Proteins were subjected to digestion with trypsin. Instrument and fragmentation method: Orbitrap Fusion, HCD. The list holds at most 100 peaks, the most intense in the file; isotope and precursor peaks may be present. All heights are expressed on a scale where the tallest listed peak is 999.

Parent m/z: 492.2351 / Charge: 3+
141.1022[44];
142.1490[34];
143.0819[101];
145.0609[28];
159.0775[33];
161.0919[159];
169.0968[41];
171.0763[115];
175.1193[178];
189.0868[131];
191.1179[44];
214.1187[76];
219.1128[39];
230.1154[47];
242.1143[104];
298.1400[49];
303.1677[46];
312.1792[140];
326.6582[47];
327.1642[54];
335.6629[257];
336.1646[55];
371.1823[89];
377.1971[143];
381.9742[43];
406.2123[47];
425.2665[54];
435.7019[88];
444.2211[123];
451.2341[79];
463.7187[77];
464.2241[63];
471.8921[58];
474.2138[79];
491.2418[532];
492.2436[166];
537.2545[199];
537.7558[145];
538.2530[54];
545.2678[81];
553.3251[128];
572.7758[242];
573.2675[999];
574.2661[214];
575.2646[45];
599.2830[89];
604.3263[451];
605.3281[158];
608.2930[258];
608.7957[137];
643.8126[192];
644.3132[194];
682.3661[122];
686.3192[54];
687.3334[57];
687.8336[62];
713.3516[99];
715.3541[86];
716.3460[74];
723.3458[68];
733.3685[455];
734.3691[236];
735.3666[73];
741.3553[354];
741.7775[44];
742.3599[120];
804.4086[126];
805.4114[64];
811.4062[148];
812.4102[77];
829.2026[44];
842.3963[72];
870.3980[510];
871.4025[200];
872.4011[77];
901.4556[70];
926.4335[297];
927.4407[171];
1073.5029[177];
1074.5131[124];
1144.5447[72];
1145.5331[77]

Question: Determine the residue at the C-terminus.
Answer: R, arginine.

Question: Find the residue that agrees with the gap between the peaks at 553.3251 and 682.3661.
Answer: With a residue mass of 129.0426, glutamate (E) matches the gap of 129.0410.

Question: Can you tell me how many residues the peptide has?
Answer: 13 residues in total.

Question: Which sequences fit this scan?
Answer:
1. TSAAAFDEEQIHR [99%]

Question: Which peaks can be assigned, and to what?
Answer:
- y7, 926.4335
- y10++, 608.2930
- y9++, 572.7758
- y8++, 537.2545
- y11++ isotope, 644.3132
- y11++, 643.8126
- y1, 175.1193
- y8, 1073.5029
- y7 isotope, 927.4407
- a2, 161.0919
- y6, 811.4062
- y8++ isotope, 537.7558
- y2, 312.1792
- y10++ isotope, 608.7957
- b2, 189.0868
- y4, 553.3251
- y8 isotope, 1074.5131
- y5, 682.3661
- b2-H2O, 171.0763
- b3-H2O, 242.1143
- y10-H2O++, 599.2830
- y7++, 463.7187
- y6 isotope, 812.4102
- b11-H2O, 1145.5331
- internal-AAA, 214.1187
- y9, 1144.5447
- y7++ isotope, 464.2241
- y12++ isotope, 687.8336
- y12++, 687.3334
- y3, 425.2665
- y8++ 2nd isotope, 538.2530
- internal-SAA, 230.1154
- y6++, 406.2123

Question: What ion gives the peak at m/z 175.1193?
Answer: That peak, m/z 175.1193, is y1: the last residue (R), charge 1+.

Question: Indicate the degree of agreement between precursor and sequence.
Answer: Calculated m/z: 492.2355; error: -0.9 ppm.

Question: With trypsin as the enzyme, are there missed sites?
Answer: It has none.

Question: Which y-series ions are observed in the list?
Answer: y1, y2, y3, y4, y5, y6, y7, y8, y9, y10, y11 and y12.